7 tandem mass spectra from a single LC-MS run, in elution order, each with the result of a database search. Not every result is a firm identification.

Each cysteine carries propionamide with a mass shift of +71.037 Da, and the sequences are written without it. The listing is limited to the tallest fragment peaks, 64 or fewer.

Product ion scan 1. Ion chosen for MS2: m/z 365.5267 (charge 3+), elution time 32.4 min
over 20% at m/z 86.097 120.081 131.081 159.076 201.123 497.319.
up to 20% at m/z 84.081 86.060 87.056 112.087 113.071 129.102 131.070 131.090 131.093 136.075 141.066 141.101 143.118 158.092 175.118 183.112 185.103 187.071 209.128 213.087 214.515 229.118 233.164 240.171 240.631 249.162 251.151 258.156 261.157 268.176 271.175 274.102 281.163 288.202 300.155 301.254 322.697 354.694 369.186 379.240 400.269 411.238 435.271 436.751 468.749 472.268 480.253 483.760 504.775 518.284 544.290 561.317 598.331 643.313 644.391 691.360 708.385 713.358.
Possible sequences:
* SADIFPK(me)M(ox)R, probability 85%
Modified residues: methylation on K7 and oxidation on M8
Chemical formula: C48H79N13O14S
Explained intensity: 71%
Bond coverage: 5 of 8
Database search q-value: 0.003
Peak annotations:
  86.10 immonium L/I
  112.09 immonium R-NH3
  120.08 immonium F
  131.08 a2
  141.07 b2-H2O
  158.09 y1-NH3
  159.08 b2
  175.12 y1
  187.07 int(AD)
  201.12 int(DI-CO)
  229.12 int(DI)
  233.16 int(IF-CO)
  240.17 int(PK(me))
  249.16 y4-CH4SO^2+
  258.16 y2-CH4SO
  261.16 int(IF)
  274.10 b3
  281.16 y4^2+
  300.16 int(ADI)
  322.70 y5-CH4SO^2+
  354.69 y5^2+
  379.24 y6-CH4SO^2+
  400.27 y3-CH4SO
  411.24 y6^2+
  436.75 y7-CH4SO^2+
  468.75 y7^2+
  497.32 y4-CH4SO
  544.29 y4-NH3
  561.32 y4
  644.39 y5-CH4SO
  691.36 y5-NH3
  708.39 y5

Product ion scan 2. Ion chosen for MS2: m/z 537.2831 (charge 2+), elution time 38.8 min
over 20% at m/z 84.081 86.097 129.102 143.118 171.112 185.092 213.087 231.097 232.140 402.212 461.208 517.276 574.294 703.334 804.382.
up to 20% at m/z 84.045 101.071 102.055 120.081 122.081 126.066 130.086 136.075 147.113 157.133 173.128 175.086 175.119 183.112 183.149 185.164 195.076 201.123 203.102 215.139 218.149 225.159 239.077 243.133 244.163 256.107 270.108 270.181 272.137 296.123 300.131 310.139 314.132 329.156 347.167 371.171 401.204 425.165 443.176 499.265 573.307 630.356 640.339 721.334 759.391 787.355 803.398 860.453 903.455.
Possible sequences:
* GLVTEINN(deam)GR, probability 98%
Modified residues: deamidation on N8
Chemical formula: C44H76N14O17
Explained intensity: 57%
Bond coverage: 8 of 9
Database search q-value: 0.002
Protein: Chloroplast light harvesting protein (PANT1444_LOCUS8751, A0A7S0EKQ4)
Peak annotations:
  84.05 immonium E-H2O
  86.10 immonium L/I
  102.06 immonium E
  143.12 a2
  171.11 b2
  173.13 int(VT-CO)
  175.12 y1
  183.11 int(VT-H2O)
  201.12 int(VT)
  203.10 int(TE-CO)
  213.09 int(TE-H2O)
  215.14 int(EI-CO)
  231.10 int(TE)
  232.14 y2
  243.13 int(EI)
  270.18 b3
  329.16 y3-H2O
  347.17 y3
  461.21 y4
  574.29 y5
  703.33 y6
  787.36 y7-NH3
  804.38 y7
  903.46 y8

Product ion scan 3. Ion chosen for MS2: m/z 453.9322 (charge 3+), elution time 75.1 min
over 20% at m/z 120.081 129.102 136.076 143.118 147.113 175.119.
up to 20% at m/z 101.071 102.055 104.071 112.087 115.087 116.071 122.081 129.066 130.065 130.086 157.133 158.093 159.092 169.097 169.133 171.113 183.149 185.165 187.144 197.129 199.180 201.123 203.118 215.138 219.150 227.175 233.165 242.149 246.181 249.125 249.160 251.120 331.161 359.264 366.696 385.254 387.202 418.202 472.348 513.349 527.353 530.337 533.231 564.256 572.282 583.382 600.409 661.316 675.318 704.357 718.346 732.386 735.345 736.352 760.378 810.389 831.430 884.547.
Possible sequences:
* FMRD(me)PVQILVK, probability 55%
* FMR(me)DPVQILVK, probability 35%
These differ only in where the modification sits.
Peak annotations, taking the likeliest candidate:
  101.07 immonium Q
  112.09 immonium R-NH3
  120.08 immonium F
  129.10 y1-H2O
  130.09 y1-NH3
  147.11 y1
  246.18 y2
  251.12 a2
  331.16 b5^2+
  359.26 y3
  472.35 y4
  564.26 b4
  583.38 y5-NH3
  600.41 y5
  661.32 b5
  732.39 a6
  760.38 b6

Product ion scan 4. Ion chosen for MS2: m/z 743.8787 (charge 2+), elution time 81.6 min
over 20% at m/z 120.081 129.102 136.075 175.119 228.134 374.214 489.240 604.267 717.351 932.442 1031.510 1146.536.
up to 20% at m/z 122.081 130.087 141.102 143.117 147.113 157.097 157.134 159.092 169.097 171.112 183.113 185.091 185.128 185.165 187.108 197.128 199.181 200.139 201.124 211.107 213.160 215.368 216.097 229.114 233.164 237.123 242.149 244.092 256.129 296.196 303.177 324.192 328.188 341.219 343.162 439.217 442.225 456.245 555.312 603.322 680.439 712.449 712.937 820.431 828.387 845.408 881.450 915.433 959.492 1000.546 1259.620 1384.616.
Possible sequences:
* LNLN(deam)VSQIDDAGAR, probability 99%
Modified residues: deamidation on N4
Chemical formula: C61H103N19O24
Explained intensity: 63%
Bond coverage: 11 of 13
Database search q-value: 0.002
Protein: Uncharacterized protein (PANT1444_LOCUS352, A0A7S0DY54)
Peak annotations:
  169.10 int(VS-H2O)
  175.12 y1
  187.11 int(VS)
  200.14 a2
  211.11 b2-NH3
  216.10 int(SQ)
  228.13 b2
  242.15 int(QI)
  244.09 int(DAG)
  303.18 y3
  324.19 b3-NH3
  328.19 int(LN(deam)V)
  341.22 b3
  343.16 int(NLN(deam))
  374.21 y4
  439.22 b4-NH3
  456.25 b4
  489.24 y5
  555.31 b5
  604.27 y6
  717.35 y7
  828.39 y8-NH3
  845.41 y8
  932.44 y9
  1031.51 y10
  1146.54 y11
  1259.62 y12

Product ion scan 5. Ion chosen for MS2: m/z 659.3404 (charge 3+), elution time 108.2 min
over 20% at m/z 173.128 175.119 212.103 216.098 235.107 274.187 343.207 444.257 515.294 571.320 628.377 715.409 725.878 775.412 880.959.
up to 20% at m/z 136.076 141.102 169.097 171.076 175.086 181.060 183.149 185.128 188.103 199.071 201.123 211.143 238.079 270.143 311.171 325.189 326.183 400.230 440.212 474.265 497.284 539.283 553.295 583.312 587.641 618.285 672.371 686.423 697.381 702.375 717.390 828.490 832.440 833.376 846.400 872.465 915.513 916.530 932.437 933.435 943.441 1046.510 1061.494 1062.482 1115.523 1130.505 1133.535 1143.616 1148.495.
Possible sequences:
* TNPNVGLDVESLSLATPAR, carrying a sodium ion in place of a proton (+21.982 Da) at an undetermined site, probability 90%
Peak annotations:
  141.10 int(PA-CO)
  169.10 int(PA)
  173.13 int(SL-CO)
  175.12 y1
  185.13 int(LA)
  188.10 a2
  199.07 b2-NH3
  201.12 int(SL)
  212.10 int(NP)
  216.10 b2
  270.14 int(ATP)
  311.17 int(PNV)
  326.18 y3-NH3
  343.21 y3
  444.26 y4
  497.28 y5-H2O
  515.29 y5
  587.64 y17^3+
  618.29 int(PNVGLD(na))
  628.38 y6
  715.41 y7
  725.88 y14^2+
  775.41 y15^2+
  828.49 y8
  832.44 y16^2+
  833.38 b8
  880.96 y17^2+
  915.51 y9
  932.44 b9
  1061.49 b10
  1130.51 b11-H2O

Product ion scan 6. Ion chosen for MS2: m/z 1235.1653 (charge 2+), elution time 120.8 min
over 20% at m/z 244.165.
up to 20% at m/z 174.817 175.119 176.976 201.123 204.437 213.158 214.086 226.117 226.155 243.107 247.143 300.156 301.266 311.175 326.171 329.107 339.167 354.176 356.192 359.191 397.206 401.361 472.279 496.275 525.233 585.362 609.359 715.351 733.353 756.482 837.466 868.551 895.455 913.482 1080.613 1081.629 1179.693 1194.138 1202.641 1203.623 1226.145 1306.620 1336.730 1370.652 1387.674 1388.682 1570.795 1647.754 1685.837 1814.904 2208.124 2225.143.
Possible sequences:
* QNLEGLKEM(ox)TQVPDIAVIIDPK via the M+2 peak, probability 85%
Modified residues: oxidation on M9
Chemical formula: C108H183N27O36S
Explained intensity: 57%
Bond coverage: 9 of 21
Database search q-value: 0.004
Protein: Small ribosomal subunit protein uS2c (rps2, A0A891ZN66)
Peak annotations:
  213.16 int(VI)
  226.16 y2-H2O
  243.11 b2
  244.17 y2
  300.16 int(LEG)
  326.17 int(PDI)
  339.17 b3-NH3
  356.19 b3
  359.19 y3
  397.21 int(PDIA)
  472.28 y4
  496.28 int(PDIAV)
  525.23 b5-NH3
  585.36 y5
  609.36 int(PDIAVI)
  868.55 y8
  895.46 b8-NH3
  1080.61 y10
  1179.69 y11
  1370.65 b12-NH3
  1387.67 b12
  1388.68 b12 isotope

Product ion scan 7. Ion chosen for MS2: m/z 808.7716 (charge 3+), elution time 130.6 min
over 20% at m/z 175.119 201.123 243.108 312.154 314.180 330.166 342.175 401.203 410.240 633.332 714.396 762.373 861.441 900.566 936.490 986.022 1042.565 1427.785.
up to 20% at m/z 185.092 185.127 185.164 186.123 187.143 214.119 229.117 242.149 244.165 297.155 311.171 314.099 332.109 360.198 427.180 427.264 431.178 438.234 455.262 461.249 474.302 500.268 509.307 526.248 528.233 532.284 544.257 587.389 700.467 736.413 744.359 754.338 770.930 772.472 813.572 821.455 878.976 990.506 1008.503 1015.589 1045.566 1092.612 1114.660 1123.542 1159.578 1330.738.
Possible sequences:
* IATTDKFQGQQNDYILLSLVR via the M+1 peak, probability 80%
Peak annotations:
  175.12 y1
  185.13 b2
  474.30 y4
  587.39 y5
  700.47 y6
  813.57 y7

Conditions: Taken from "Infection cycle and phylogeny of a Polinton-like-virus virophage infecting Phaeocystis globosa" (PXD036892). Recorded for this sample: method: Q Exactive HF. Proteolysis was carried out with trypsin. Fragmentation mode: HCD.